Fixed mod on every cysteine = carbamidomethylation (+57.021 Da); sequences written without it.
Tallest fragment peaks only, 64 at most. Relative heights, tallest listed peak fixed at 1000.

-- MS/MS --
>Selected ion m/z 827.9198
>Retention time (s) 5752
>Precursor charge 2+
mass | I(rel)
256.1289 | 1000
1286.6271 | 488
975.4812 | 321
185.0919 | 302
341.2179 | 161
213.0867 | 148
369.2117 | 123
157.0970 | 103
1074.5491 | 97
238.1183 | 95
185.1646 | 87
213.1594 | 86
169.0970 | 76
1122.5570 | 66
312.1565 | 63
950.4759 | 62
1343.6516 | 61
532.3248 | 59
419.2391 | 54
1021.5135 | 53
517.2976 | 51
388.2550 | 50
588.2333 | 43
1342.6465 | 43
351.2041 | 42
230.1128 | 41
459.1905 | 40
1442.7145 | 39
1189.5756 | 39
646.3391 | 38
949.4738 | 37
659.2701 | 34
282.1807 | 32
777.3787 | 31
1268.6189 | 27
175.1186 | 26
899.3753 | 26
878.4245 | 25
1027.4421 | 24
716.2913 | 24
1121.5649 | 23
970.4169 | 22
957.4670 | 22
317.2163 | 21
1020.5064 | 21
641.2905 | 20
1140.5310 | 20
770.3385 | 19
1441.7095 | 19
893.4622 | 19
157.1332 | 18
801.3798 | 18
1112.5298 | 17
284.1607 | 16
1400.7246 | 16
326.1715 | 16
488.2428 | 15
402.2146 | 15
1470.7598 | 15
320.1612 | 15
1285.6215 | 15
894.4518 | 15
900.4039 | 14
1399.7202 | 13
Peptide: SPALPDVPTMEEAGLK
Certainty: very strong
Elemental formula: C72H119N17O25S
Intensity explained: 76%
Backbone bonds with an ion: 12 of 15
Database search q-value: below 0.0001
Protein match: Extra-cytoplasmatic solute receptor (bug, Q1LFC4)
Measured neutral mass: 1653.825 Da
Order not fixed by the main ion series: S1-P2, G14-K16
Annotated peaks: y_3 317.2163; y_4 388.2550; y_5 517.2976; y_6 646.3391; y_7 777.3787; y_8 878.4245; y_9 975.4812; y_9(2+) 488.2428; y_10 1074.5491; y_11 1189.5756; y_12 1286.6271; y_13 1399.7202; y_14 1470.7598; b_2 185.0919; b_3 256.1289; b_4 369.2117; y_9-H2O 957.4670; y_12-H2O 1268.6189; b_3-H2O 238.1183; b_4-H2O 351.2041; a_2 157.0970; a_4 341.2179; int PA 169.0970; int PD 213.0867; int PAL 282.1807; int PDV 312.1565; int LPD 326.1715; int PTME 459.1905; int PTMEE 588.2333; int PTMEEA 659.2701; y_13 iso1 1400.7246
Likely interfering peptide: LVVGYTAGGSTDIPFR, 2+, precursor 826.94. Ions: y_1 175.1186; b_2 213.1594; y_3 419.2391; y_4 532.3248; y_9 949.4738; y_10 1020.5064; y_11 1121.5649

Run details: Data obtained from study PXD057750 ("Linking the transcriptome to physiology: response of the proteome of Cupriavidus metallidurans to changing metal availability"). The sample was sourced from Cupriavidus metallidurans CH34. The sample: medium: Tris-buffered mineral salt medium with sodium gluconate. Proteins were cut into peptides with trypsin. Data were collected with HCD fragmentation on Orbitrap Exploris 480.